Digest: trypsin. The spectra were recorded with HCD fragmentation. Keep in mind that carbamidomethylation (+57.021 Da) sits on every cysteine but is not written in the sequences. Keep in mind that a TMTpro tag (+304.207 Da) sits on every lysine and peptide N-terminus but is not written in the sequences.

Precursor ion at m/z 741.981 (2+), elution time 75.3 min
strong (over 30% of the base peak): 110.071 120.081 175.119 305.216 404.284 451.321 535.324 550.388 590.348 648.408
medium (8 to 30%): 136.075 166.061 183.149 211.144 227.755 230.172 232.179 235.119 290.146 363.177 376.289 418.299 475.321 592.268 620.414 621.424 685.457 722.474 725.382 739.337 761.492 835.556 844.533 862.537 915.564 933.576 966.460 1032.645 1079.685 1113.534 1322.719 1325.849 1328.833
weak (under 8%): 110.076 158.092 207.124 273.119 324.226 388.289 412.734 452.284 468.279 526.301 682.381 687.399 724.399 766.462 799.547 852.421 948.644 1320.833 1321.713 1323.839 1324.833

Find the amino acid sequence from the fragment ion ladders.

The precursor at m/z 741.981, charge 2+, has a neutral mass of 1481.947 Da.

Reading the y ions from the C-terminus, with water plus a proton (19.018) as the start:
y1 451.321: +432.303 = K(+304.21)
y2 550.388: +99.067 = V
y3 621.424: +71.036 = A
y4 722.474: +101.050 = T
y5 835.556: +113.082 = L/I
y6 948.644: +113.088 = L/I
y7 1079.685: +131.041 = M
Mass difference, last y ion to MH+: 403.27 = V with the terminal +304.21

b series, read from the N-terminus, starting from a proton (1.007):
b1 404.284: +403.277 = V with the terminal +304.21
b2 535.324: +131.040 = M
b3 648.408: +113.084 = L/I
b4 761.492: +113.084 = L/I
b5 862.537: +101.045 = T
b6 933.576: +71.039 = A
b7 1032.645: +99.069 = V
(MH+ - H2O) less the final b ion: 432.30 = K(+304.21)

With a calculated mass of 1481.950 Da, VMILTAVK is the matched peptide. Note that the steps do not separate L from I.

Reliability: secure, 99%
Peak identities: 305.216 cleaved tag, 376.289 a1, 404.284 b1, 451.321 y1, 535.324 b2, 550.388 y2, 620.414 a3, 621.424 y3, 648.408 b3, 722.474 y4, 761.492 b4, 835.556 y5, 844.533 b5-H2O, 862.537 b5, 915.564 b6-H2O, 933.576 b6, 948.644 y6, 1032.645 b7, 1079.685 y7